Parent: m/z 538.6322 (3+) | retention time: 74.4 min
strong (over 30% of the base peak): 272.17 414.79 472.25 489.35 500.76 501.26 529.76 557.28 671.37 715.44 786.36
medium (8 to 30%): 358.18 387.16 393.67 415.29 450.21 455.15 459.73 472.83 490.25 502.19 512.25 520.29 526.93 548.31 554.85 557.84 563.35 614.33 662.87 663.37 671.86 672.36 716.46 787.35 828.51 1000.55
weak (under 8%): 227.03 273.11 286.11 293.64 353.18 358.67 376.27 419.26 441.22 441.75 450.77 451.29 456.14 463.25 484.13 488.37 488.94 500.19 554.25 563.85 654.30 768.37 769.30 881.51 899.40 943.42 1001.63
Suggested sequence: [+304.2071]-ALPELDGLNDPR
Assignment confidence: confident
Other candidates: n/a
PTMs: a TMTpro tag on the N-terminus; Elemental formula: C64[13C]7H117N17[15N]2O23; Calculated monoisotopic mass: 1612.8745 Da; Error: +0.2 ppm; Bonds covered: 9 of 11; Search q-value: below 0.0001; Measured neutral mass: 1612.875 Da
Ions assigned: y2 at 272.17; y3 at 387.16; y4 at 501.26; y5 at 614.33; y6 at 671.37; y7 at 786.36; y7²⁺ at 393.67; y8 at 899.40; y8²⁺ at 450.21; y10²⁺ at 563.35; b1 at 376.27; b2 at 489.35; b4 at 715.44; b4²⁺ at 358.18; b5 at 828.51; b5²⁺ at 414.79; b6 at 943.42; b6²⁺ at 472.25; b7 at 1000.55; b7²⁺ at 500.76; b8²⁺ at 557.28; b10²⁺ at 671.86; y6-NH3 at 654.30; y7-H2O at 768.37; y7-NH3 at 769.30; y8-H2O²⁺ at 441.22; y10-H2O²⁺ at 554.25; b6-H2O²⁺ at 463.25; b8-H2O²⁺ at 548.31; b10-H2O²⁺ at 662.87; b2 iso1 at 490.25; y4 iso1 at 502.19; b4 iso1 at 716.46; y7 iso1 at 787.35; b7 iso1 at 1001.63

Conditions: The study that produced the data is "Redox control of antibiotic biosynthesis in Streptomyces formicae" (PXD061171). Biological source: Streptomyces formicae. Digested with trypsin. How were the spectra acquired? On Orbitrap Eclipse, using CID. Fragment m/z values are accurate only to about 0.5.